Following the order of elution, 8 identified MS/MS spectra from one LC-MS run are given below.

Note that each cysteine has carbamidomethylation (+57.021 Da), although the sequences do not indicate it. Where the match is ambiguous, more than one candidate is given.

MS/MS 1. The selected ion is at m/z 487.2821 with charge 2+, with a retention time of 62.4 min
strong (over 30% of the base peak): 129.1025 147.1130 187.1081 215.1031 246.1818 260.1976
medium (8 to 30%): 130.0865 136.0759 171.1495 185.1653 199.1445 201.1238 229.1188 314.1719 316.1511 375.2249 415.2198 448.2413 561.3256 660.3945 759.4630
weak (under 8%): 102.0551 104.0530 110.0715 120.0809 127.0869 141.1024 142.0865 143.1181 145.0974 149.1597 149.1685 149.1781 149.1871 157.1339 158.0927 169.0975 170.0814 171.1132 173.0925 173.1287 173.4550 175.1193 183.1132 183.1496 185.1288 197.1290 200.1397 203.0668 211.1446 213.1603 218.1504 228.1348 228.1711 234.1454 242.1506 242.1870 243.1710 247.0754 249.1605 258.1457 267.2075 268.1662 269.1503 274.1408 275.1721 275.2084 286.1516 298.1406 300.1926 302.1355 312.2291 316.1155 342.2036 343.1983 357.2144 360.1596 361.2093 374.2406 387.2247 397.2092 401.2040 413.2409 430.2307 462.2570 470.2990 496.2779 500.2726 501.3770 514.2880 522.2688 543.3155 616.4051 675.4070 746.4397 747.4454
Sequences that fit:
1) DVVVISDVK: 0.99
Modifications: none
Precursor mass error: +0.5 ppm
Order not shown by the fragments: D1-V2
Labelled peaks: {"147.1130": "y1", "246.1818": "y2", "361.2093": "y3", "448.2413": "y4", "561.3256": "y5", "660.3945": "y6", "759.4630": "y7", "215.1031": "b2", "314.1719": "b3", "413.2409": "b4", "129.1025": "y1-18", "130.0865": "y1-17", "228.1711": "y2-18", "343.1983": "y3-18", "430.2307": "y4-18", "543.3155": "y5-18", "187.1081": "a2", "171.1495": "int VV-28", "173.1287": "int IS-28", "183.1132": "int IS-18", "185.1653": "int VI-28", "199.1445": "int VV", "201.1238": "int IS", "203.0668": "int SD", "213.1603": "int VI", "298.1406": "int ISD-18", "300.1926": "int VIS", "302.1355": "int SDV", "312.2291": "int VVI", "316.1511": "int ISD", "415.2198": "int VISD"}

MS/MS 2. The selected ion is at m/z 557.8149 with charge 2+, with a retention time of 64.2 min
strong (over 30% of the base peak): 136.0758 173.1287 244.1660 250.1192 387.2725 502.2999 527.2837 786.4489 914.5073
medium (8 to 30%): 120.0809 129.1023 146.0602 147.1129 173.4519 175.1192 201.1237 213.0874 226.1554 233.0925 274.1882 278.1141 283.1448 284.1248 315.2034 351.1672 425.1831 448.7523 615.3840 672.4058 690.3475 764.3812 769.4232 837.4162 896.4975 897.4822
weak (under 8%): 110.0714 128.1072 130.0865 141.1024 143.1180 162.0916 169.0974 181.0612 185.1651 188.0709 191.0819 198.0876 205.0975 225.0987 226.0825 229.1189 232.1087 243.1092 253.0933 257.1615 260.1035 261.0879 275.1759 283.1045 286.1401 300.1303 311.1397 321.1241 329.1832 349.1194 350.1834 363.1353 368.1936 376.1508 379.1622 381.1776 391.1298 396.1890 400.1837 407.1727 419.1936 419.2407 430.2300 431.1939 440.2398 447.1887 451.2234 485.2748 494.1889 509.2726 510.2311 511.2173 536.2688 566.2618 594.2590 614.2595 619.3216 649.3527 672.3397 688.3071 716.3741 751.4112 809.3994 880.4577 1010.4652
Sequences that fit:
1) SIQNGIDIVR: 0.99
Modifications: none
Precursor mass error: +0.9 ppm
Order not shown by the fragments: S1-I2
Labelled peaks: {"175.1192": "y1", "274.1882": "y2", "387.2725": "y3", "502.2999": "y4", "615.3840": "y5", "672.4058": "y6", "786.4489": "y7", "914.5073": "y8", "201.1237": "b2", "329.1832": "b3", "257.1615": "y2-17", "485.2748": "y4-17", "769.4232": "y7-17", "896.4975": "y8-18", "897.4822": "y8-17", "448.7523": "y8-18(2+)", "173.1287": "a2", "286.1401": "int GID", "300.1303": "int QNG", "400.1837": "int NGID"}
Another precursor seems to contribute: NYFYPDAPK, 2+, precursor 557.76. Ions: y1 147.1129, y2 244.1660, b2 278.1141, y3 315.2034, b3 425.1831, y4 430.2300, y5 527.2837, y6 690.3475, y7 837.4162

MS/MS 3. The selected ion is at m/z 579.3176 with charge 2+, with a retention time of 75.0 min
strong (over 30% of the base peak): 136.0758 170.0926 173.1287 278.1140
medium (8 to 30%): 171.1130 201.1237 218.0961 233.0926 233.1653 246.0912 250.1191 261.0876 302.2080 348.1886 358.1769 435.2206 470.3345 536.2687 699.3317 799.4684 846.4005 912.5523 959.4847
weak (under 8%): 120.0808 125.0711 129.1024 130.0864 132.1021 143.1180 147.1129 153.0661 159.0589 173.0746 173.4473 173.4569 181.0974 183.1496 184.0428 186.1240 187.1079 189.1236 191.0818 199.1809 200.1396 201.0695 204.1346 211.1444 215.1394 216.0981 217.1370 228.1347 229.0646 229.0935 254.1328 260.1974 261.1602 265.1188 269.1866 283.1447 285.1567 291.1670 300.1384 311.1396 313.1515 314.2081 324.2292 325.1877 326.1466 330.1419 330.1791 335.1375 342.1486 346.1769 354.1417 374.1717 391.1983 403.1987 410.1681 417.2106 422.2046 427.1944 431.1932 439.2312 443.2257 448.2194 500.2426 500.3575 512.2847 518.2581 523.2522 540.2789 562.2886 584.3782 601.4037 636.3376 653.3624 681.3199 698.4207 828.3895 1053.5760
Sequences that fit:
1) NMITNNPLIK: 0.90
Modifications: none
Precursor mass error: -5.9 ppm
Order not shown by the fragments: N1-M2, P7-L8
Labelled peaks: {"147.1129": "y1", "260.1974": "y2", "470.3345": "y4", "584.3782": "y5", "698.4207": "y6", "799.4684": "y7", "912.5523": "y8", "246.0912": "b2", "129.1024": "y1-18", "130.0864": "y1-17", "229.0646": "b2-17", "342.1486": "b3-17", "218.0961": "a2"}
Another precursor seems to contribute: SLLFYTSGSGK, 2+, precursor 580.30. Ions: b2 201.1237, y2 204.1346, y3 291.1670, b3 314.2081, y4 348.1886, y5 435.2206, y6 536.2687, y7 699.3317, y8 846.4005, y9 959.4847

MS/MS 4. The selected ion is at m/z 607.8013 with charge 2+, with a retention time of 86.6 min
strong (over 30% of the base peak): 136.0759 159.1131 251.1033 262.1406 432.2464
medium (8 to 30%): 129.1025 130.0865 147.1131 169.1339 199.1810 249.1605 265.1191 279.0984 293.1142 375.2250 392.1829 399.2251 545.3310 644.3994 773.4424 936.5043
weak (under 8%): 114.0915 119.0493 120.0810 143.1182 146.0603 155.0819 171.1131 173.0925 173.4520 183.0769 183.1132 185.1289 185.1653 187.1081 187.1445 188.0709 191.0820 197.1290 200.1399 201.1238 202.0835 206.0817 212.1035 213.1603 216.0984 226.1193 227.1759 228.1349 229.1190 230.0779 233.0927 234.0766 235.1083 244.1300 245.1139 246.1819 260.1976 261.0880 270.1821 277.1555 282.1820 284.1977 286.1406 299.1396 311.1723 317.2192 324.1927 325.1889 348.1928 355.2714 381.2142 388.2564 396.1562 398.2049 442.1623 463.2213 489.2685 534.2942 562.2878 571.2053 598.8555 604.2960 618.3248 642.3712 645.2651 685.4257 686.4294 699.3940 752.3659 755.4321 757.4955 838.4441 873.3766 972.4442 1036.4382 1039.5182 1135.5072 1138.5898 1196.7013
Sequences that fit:
1) DYYEVLGIDK: 0.99
Modifications: none
Precursor mass error: +1.1 ppm
Order not shown by the fragments: D1-Y2
Labelled peaks: {"147.1131": "y1", "262.1406": "y2", "375.2250": "y3", "432.2464": "y4", "545.3310": "y5", "644.3994": "y6", "773.4424": "y7", "936.5043": "y8", "279.0984": "b2", "442.1623": "b3", "571.2053": "b4", "129.1025": "y1-18", "130.0865": "y1-17", "244.1300": "y2-18", "245.1139": "y2-17", "755.4321": "y7-18", "261.0880": "b2-18", "251.1033": "a2", "143.1182": "int LG-28", "171.1131": "int LG", "185.1653": "int VL-28", "201.1238": "int EV-28", "213.1603": "int VL", "229.1190": "int EV", "265.1191": "int YE-28", "270.1821": "int VLG", "284.1977": "int LGI", "286.1406": "int GID", "293.1142": "int YE", "392.1829": "int YEV", "399.2251": "int EVLG", "136.0759": "immonium Y"}

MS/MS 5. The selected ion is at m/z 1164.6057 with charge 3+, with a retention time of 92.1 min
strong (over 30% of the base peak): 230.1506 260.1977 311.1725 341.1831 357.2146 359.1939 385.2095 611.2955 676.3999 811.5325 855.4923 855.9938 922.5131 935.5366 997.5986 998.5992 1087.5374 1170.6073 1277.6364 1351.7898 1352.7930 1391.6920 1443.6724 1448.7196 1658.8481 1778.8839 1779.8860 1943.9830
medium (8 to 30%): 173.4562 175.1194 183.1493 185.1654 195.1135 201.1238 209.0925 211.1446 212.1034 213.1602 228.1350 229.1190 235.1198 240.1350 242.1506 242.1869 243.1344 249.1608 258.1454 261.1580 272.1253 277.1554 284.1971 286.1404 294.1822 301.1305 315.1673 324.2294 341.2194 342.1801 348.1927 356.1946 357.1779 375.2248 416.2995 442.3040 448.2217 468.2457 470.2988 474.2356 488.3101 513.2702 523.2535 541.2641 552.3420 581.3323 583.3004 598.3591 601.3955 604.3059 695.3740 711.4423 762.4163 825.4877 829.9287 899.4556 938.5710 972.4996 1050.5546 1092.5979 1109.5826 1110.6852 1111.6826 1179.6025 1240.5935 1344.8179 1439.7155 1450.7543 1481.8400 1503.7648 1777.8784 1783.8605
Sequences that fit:
1) IKDIQLNIPNVYHPSTPIGPDEDYNLEIRK: 0.90
Modifications: none
Precursor mass error: -4.1 ppm
Order not shown by the fragments: I1-K2, P9-H13, P14-T16, P17-I18, P20-D21, Y24-E27, I28-K30
Labelled peaks: {"416.2995": "y3", "935.5366": "y7", "1050.5546": "y8", "1179.6025": "y9", "1391.6920": "y11", "1448.7196": "y12", "1658.8481": "y14", "829.9287": "y14(2+)", "1943.9830": "y17", "972.4996": "y17(2+)", "1277.6364": "y22(2+)", "242.1869": "b2", "357.2146": "b3", "470.2988": "b4", "598.3591": "b5", "711.4423": "b6", "825.4877": "b7", "938.5710": "b8", "581.3323": "b5-17", "442.3040": "a4", "286.1404": "int PST", "311.1725": "int PNV", "341.2194": "int LNI", "356.1946": "int QLN", "357.1779": "int DIQ", "474.2356": "int PNVY", "611.2955": "int PNVYH"}

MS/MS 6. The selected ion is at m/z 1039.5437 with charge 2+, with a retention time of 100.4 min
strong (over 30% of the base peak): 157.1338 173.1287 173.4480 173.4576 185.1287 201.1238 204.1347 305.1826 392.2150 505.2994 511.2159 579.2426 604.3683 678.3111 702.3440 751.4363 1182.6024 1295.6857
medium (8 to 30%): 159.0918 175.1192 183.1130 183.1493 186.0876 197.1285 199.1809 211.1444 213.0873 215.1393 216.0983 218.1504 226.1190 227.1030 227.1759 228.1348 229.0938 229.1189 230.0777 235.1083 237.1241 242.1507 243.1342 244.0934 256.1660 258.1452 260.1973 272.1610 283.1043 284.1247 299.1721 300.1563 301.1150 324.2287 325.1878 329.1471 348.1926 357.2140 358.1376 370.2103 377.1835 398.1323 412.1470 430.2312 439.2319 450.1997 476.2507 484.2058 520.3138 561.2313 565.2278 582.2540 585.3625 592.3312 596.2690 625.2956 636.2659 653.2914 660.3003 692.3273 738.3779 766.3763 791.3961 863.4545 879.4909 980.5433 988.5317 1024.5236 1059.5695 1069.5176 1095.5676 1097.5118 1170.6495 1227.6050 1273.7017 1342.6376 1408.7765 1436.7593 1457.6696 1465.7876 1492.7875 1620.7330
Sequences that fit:
1) ALANNEGILSDTGAFVISTGK: 0.99
Modifications: none
Precursor mass error: +1.8 ppm
Order not shown by the fragments: A1-L2, N5-E6, G13-A14, G20-K21
Labelled peaks: {"204.1347": "y2", "305.1826": "y3", "392.2150": "y4", "505.2994": "y5", "604.3683": "y6", "751.4363": "y7", "879.4909": "y9", "980.5433": "y10", "1095.5676": "y11", "1182.6024": "y12", "1295.6857": "y13", "1408.7765": "y14", "1465.7876": "y15", "185.1287": "b2", "256.1660": "b3", "370.2103": "b4", "596.2690": "b6-17", "653.2914": "b7-17", "766.3763": "b8-17", "157.1338": "a2", "283.1043": "int NEG-18", "299.1721": "int LAN", "300.1563": "int EGI", "301.1150": "int NEG", "358.1376": "int NNE", "377.1835": "int TGAF"}

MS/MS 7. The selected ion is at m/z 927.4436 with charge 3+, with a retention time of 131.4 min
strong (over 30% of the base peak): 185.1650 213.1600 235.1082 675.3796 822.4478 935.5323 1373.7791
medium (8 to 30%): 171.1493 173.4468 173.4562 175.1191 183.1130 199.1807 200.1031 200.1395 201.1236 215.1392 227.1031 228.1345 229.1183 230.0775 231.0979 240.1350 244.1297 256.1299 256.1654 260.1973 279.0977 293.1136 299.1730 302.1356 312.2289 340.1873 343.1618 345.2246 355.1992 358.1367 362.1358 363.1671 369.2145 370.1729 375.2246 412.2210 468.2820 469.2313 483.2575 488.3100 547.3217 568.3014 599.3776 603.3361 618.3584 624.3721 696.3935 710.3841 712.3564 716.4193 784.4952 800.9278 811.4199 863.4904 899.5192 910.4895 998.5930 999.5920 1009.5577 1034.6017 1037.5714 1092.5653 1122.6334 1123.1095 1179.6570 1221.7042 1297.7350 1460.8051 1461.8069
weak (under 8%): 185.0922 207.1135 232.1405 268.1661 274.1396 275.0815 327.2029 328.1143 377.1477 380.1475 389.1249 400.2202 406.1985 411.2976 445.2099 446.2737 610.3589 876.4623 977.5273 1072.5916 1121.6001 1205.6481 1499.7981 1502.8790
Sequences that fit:
1) DFCNNLDYKYELIDNFLDIDLK: 0.90
Modifications: only the fixed ones
Precursor mass error: +1.4 ppm
Order not shown by the fragments: D1-L12, L21-K22
Labelled peaks: {"260.1973": "y2", "375.2246": "y3", "488.3100": "y4", "603.3361": "y5", "716.4193": "y6", "863.4904": "y7", "977.5273": "y8", "1092.5653": "y9", "1205.6481": "y10", "235.1082": "a2"}
Another precursor seems to contribute: QVPSGQLPSAVGVVVQNTGTAAAIYEAVVNGKPLIEK, 4+, precursor 927.01. Ions: b2 228.1345, b4 412.2210, y5 599.3776, b7 710.3841, y7 784.4952, b12 1121.6001

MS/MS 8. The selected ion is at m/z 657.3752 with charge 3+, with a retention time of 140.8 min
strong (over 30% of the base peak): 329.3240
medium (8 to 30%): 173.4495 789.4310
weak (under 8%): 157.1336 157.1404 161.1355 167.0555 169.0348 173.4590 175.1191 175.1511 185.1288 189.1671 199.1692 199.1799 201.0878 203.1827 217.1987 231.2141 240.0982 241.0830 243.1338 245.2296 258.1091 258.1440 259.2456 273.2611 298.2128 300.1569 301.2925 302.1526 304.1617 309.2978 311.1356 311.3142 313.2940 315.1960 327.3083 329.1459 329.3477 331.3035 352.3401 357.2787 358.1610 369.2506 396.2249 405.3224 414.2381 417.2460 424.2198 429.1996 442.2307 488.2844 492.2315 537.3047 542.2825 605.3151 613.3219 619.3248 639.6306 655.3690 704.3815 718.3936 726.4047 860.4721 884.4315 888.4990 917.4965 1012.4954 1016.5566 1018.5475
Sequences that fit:
1) AILEDIAILTGGVVISEEK: 0.90
Modifications: none
Precursor mass error: +2.8 ppm
Order not shown by the fragments: A1-I2, E4-D5, G12-V13, S16-K19
Labelled peaks: {"492.2315": "y4", "605.3151": "y5", "704.3815": "y6", "860.4721": "y8", "917.4965": "y9", "1018.5475": "y10", "185.1288": "b2", "298.2128": "b3", "542.2825": "b5", "655.3690": "b6", "726.4047": "b7", "258.1440": "y2-18", "157.1336": "a2"}
Another precursor seems to contribute: EQAIIAEEAGAVAVMALER, 3+, precursor 657.68. Ions: y1 175.1191, b2 258.1091, y2 304.1617, b3 329.1459, y3 417.2460, b4 442.2307, y4 488.2844, y5 619.3248, y6 718.3936, y7 789.4310, b8 884.4315, y8 888.4990, b10 1012.4954, y10 1016.5566

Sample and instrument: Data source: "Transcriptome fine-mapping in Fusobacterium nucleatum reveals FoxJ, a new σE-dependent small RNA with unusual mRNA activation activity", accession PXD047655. The sample was sourced from Fusobacterium nucleatum subsp. nucleatum ATCC 23726. Sample details: strain: ATCC 23726; material: cells; genome: NZ_CP028109.1. Enzyme used for proteolysis: trypsin. Spectra were acquired by HCD fragmentation; the instrument was Orbitrap Fusion.